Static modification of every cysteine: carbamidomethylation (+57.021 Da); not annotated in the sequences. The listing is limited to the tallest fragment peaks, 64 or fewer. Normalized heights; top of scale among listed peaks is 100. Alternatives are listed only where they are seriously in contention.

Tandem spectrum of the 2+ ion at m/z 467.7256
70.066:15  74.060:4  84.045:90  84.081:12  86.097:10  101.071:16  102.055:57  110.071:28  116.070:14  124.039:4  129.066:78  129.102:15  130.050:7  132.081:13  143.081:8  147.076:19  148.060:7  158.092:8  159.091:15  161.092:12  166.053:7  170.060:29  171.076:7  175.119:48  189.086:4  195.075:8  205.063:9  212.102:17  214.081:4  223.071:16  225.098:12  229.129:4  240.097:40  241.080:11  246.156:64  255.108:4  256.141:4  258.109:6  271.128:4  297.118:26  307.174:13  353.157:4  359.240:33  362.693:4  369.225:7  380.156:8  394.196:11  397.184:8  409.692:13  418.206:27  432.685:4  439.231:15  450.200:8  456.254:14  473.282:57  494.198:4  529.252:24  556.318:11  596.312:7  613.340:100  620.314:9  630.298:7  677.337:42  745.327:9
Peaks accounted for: 175.119 is y1 | 246.156 is y2 | 359.240 is y3 | 473.282 is y4 | 620.314 is y5 | 677.337 is y6 | 258.109 is b2 | 158.092 is y1-NH3 | 229.129 is y2-NH3 | 456.254 is y4-NH3 | 556.318 is y5-CH4SO | 613.340 is y6-CH4SO | 240.097 is b2-H2O | 241.080 is b2-NH3 | 297.118 is b3-H2O | 102.055 is a1 | 84.045 is imm(E-H2O) | 86.097 is imm(L/I) | 101.071 is imm(Q)
Possible peptides:
1. EQGM[+15.9949]NLAR - high, 99%
Modified residues: oxidation on M4
Theoretical neutral mass: 933.4338 Da
Explained intensity: 54%
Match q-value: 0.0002
Order taken from the database: E1-Q2

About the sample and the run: The specimen is from Mytilus edulis. Sample details: material: digestive gland mitochondria; extract: phosphoprotein enrichment; treatment: hypoxia-reoxygenation (10 min anoxia, 15 min reoxygenation). For digestion, trypsin was used. Instrument used: Q Exactive.